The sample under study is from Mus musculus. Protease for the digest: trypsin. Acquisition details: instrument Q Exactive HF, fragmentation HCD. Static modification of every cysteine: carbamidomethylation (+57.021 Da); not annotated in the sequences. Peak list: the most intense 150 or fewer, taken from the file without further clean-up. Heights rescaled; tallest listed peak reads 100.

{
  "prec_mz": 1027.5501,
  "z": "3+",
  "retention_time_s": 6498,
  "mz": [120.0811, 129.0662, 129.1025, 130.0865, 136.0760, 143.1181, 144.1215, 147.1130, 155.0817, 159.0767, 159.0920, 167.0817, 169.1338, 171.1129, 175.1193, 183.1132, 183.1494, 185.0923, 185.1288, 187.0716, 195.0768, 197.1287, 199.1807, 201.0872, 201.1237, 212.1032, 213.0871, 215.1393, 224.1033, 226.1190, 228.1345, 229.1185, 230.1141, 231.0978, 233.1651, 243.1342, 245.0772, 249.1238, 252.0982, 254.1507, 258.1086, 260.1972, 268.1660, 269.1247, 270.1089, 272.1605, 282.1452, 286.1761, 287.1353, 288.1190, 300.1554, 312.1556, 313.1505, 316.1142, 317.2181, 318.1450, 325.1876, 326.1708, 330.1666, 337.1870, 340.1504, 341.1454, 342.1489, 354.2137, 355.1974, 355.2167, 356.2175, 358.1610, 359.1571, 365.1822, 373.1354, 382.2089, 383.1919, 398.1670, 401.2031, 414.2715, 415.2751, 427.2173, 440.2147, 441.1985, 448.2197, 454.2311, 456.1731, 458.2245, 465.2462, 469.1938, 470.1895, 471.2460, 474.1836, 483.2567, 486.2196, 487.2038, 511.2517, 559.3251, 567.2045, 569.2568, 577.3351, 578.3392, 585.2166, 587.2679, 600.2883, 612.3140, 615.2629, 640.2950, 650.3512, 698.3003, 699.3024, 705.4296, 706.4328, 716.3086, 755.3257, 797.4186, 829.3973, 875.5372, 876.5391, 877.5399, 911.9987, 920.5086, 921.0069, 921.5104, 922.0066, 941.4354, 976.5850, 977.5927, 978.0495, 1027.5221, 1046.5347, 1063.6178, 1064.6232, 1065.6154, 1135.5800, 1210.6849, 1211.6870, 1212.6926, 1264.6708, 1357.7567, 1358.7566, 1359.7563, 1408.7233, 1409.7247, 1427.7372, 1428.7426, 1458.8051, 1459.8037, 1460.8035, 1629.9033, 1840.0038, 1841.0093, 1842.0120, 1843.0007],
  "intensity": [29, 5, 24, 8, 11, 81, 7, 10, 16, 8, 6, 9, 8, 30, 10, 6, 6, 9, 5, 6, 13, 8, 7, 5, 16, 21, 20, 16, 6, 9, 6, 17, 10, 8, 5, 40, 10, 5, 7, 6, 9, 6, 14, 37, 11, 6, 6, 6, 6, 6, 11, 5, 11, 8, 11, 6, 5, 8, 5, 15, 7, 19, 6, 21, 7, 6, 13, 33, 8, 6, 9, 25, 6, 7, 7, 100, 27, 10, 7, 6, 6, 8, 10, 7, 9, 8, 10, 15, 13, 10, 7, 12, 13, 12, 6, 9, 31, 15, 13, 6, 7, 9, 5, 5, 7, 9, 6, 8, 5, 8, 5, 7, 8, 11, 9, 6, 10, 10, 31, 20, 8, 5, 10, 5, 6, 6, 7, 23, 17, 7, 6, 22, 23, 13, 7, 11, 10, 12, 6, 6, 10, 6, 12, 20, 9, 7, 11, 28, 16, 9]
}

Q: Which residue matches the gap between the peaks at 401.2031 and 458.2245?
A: Difference 57.0214, in line with glycine (G) (residue mass 57.0215).

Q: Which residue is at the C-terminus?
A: Lysine [K].

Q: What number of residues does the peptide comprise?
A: It contains 29 residues.

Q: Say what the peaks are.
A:
- immonium F, 120.0811
- y1-18, 129.1025
- y1-17, 130.0865
- immonium Y, 136.0760
- a2, 143.1181
- a2 isotope, 144.1215
- y1, 147.1130
- b2, 171.1129
- internal TGA-18, 212.1032
- internal TGA, 230.1141
- internal GAE, 258.1086
- y2, 260.1972
- internal PGI, 268.1660
- internal PNG, 269.1247
- internal ETG-18, 270.1089
- a3, 272.1605
- b3-18, 282.1452
- internal ETG, 288.1190
- b3, 300.1554
- internal AED, 316.1142
- y3, 317.2181
- internal YPG, 318.1450
- internal LPN, 325.1876
- internal EDL-18, 340.1504
- internal LEI, 356.2175
- internal EDL, 358.1610
- internal ETGA, 359.1571
- internal GAED, 373.1354
- internal LPNG, 382.2089
- b4-18, 383.1919
- b4, 401.2031
- y4, 414.2715
- y4 isotope, 415.2751
- b5-18, 440.2147
- b5, 458.2245
- internal DLEI, 471.2460
- internal PNGLT, 483.2567
- internal EDLE, 487.2038
- b6-18, 511.2517
- y5, 577.3351
- y5 isotope, 578.3392
- b7-18, 640.2950
- y6, 705.4296
- y6 isotope, 706.4328
- b8-18, 755.3257
- y8, 875.5372
- y8 isotope, 876.5391
- y8 2nd isotope, 877.5399
- y17-17^2, 911.9987
- y17^2, 920.5086
- y9, 976.5850
- y9 isotope, 977.5927
- y10, 1063.6178
- y10 isotope, 1064.6232
- y11, 1210.6849
- y11 isotope, 1211.6870
- y11 2nd isotope, 1212.6926
- y12, 1357.7567
- y12 isotope, 1358.7566
- y12 2nd isotope, 1359.7563
- y13, 1458.8051
- y13 isotope, 1459.8037
- y13 2nd isotope, 1460.8035
- y17, 1840.0038

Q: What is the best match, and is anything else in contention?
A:
  GIETGAEDLEILPNGLTFFSTGLKYPGIK (high)